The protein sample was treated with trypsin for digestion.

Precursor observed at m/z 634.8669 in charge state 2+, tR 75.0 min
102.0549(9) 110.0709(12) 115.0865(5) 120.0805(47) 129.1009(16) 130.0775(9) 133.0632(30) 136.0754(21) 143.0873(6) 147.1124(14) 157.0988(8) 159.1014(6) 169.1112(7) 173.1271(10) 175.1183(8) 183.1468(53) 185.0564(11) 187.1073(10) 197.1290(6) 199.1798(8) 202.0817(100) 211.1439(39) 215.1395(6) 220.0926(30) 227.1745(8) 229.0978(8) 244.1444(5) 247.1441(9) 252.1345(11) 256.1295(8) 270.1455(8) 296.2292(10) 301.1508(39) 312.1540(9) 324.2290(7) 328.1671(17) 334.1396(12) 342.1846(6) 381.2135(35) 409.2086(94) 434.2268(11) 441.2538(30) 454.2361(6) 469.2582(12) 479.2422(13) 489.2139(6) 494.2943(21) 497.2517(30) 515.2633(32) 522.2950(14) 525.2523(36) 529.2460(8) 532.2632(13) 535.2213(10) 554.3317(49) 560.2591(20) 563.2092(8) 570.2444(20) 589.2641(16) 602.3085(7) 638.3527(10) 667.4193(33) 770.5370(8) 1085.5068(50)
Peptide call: IPMVLIPATLSN - 98%
Modifications: none | Calculated monoisotopic mass: 1267.7210 Da | Error: -1.4 ppm | Explained intensity: 35% | Backbone bonds with an ion: 8 of 11 | Neutral mass: 1267.719 Da
Peaks accounted for:
* 133.0632 = y(1)
* 220.0926 = y(2)
* 434.2268 = y(4)
* 602.3085 = y(6)
* 211.1439 = b(2)
* 342.1846 = b(3)
* 441.2538 = b(4)
* 554.3317 = b(5)
* 667.4193 = b(6)
* 202.0817 = y(2)-H2O
* 183.1468 = a(2)
* 252.1345 = internal PAT-H2O
* 270.1455 = internal PAT
* 324.2290 = internal LIP
* 328.1671 = internal PMV